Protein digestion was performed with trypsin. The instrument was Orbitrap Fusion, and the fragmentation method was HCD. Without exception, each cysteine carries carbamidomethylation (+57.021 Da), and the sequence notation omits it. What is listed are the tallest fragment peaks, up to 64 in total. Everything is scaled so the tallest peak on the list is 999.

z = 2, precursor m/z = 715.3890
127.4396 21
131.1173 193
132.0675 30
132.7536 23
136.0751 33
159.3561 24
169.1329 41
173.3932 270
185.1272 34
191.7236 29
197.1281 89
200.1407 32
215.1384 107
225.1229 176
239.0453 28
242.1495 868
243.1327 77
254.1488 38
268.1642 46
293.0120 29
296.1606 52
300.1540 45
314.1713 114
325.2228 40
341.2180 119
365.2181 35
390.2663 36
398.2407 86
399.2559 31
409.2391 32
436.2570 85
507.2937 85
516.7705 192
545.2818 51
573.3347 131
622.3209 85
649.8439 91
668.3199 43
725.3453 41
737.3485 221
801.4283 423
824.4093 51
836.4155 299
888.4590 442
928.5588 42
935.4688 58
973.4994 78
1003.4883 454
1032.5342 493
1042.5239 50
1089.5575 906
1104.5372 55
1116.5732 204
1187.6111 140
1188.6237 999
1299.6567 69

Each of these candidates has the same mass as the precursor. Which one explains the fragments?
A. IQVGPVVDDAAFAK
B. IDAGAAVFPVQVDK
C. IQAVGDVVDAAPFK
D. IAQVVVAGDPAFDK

A, peptide IQVGPVVDDAAFAK.

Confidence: 99%
Identified fragments: 365.2181 (y(3)), 436.2570 (y(4)), 507.2937 (y(5)), 622.3209 (y(6)), 737.3485 (y(7)), 836.4155 (y(8)), 1032.5342 (y(10)), 516.7705 (y(10) 2+), 1089.5575 (y(11)), 545.2818 (y(11) 2+), 1188.6237 (y(12)), 242.1495 (b(2)), 341.2180 (b(3)), 398.2407 (b(4)), 200.1407 (y(2)-H2O), 1299.6567 (y(13)-NH3), 649.8439 (y(13)-H2O 2+), 225.1229 (b(2)-NH3), 169.1329 (internal PV-CO), 197.1281 (internal PV), 254.1488 (internal VGP), 314.1713 (internal VVD)